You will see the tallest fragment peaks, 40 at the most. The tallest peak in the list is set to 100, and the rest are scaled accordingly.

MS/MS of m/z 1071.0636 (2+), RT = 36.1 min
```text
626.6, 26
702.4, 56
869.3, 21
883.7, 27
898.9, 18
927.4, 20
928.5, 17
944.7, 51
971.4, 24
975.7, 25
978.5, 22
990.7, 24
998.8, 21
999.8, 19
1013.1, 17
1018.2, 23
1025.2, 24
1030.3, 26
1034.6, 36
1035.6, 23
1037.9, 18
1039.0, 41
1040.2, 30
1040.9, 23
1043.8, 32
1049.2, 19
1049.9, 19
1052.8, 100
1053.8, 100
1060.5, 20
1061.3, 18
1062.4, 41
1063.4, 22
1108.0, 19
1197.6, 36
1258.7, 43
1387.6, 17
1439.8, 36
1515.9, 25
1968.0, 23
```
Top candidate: VRQLEQENAELEATLLER, strong
Modified residues: none | Precursor mass error: +0.1 ppm | Share of listed intensity explained: 30% | Protein: Keratin, type I cuticular Ha8 (KRT38, O76015) | Organism: Homo sapiens | Stretches of unproven order: V1-E5, N8-E10, L11-E12, A13-R18
Fragment assignments:
```text
626.6, 26 [b5]
702.4, 56 [y6]
869.3, 21 [unassigned]
883.7, 27 [b7]
898.9, 18 [unassigned]
927.4, 20 [unassigned]
928.5, 17 [unassigned]
944.7, 51 [y8]
971.4, 24 [unassigned]
975.7, 25 [unassigned]
978.5, 22 [unassigned]
990.7, 24 [unassigned]
998.8, 21 [unassigned]
999.8, 19 [unassigned]
1013.1, 17 [unassigned]
1018.2, 23 [unassigned]
1025.2, 24 [unassigned]
1030.3, 26 [unassigned]
1034.6, 36 [unassigned]
1035.6, 23 [unassigned]
1037.9, 18 [unassigned]
1039.0, 41 [unassigned]
1040.2, 30 [unassigned]
1040.9, 23 [unassigned]
1043.8, 32 [unassigned]
1049.2, 19 [unassigned]
1049.9, 19 [unassigned]
1052.8, 100 [unassigned]
1053.8, 100 [unassigned]
1060.5, 20 [unassigned]
1061.3, 18 [unassigned]
1062.4, 41 [p-H2O++]
1063.4, 22 [unassigned]
1108.0, 19 [unassigned]
1197.6, 36 [b10]
1258.7, 43 [y11]
1387.6, 17 [y12]
1439.8, 36 [b12]
1515.9, 25 [y13]
1968.0, 23 [unassigned]
```

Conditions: Sample from Homo sapiens. The study asks how ATAD5, a PCNA unloader, limits R-loops at transcription-replication conflicts. Strep-tagged ATAD5 was pulled down from nuclear extracts of transfected HEK293T cells and compared with mock pull-downs to identify interacting proteins such as RNA helicases. HEK293T nuclear extracts, Strep-Tactin pull-down of Strep-tagII-ATAD5, desthiobiotin elution, SDS-PAGE, in-gel trypsin digestion; EASY-nLC 1200 with PepMap C18 column, Orbitrap Fusion Lumos MS/MS. Sample details: strain: HEK293T; material: nuclear extract; extract: Strep-Tactin pull-down. Protease for the digest: trypsin. Note that the data were acquired on Orbitrap Fusion Lumos with CID fragmentation. Expect fragment mass errors of up to 0.5 m/z.